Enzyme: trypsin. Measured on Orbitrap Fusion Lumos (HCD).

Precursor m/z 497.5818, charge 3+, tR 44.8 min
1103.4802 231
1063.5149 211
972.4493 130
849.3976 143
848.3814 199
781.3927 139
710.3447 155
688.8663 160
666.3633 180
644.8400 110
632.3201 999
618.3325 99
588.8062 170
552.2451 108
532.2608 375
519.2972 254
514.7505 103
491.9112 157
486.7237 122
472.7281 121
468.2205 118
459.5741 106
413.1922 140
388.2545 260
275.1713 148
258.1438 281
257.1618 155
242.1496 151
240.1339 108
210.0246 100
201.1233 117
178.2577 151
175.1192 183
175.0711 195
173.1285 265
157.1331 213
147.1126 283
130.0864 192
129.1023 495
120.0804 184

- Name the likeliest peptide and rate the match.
  DSHKLEDFMIQK
Certainty: 99%

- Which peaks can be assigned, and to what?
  {"129.1023": "y_1-H2O", "147.1126": "y_1", "258.1438": "y_2-NH3", "388.2545": "y_3", "519.2972": "y_4", "1103.4802": "b_9", "175.0711": "a_2", "130.0864": "y_1-NH3", "120.0804": "Imm-F", "666.3633": "y_5", "491.9112": "precursor-NH3+++", "710.3447": "b_6", "257.1618": "y_2-H2O", "242.1496": "IQ internal", "275.1713": "y_2", "413.1922": "b_7++", "781.3927": "y_6", "972.4493": "b_8", "486.7237": "b_8++", "468.2205": "b_4", "644.8400": "y_10++", "552.2451": "b_9++"}

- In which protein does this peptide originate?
  Cytochrome P450 2A12 (Cyp2a12, P56593), residues 239 to 250 (not unique: other genes encoding it, 1).

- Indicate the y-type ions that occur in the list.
  y1, y2, y3, y4, y5, y6 and y10.

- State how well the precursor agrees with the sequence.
  Theoretical m/z = 497.5818, thus error = 0.0 ppm.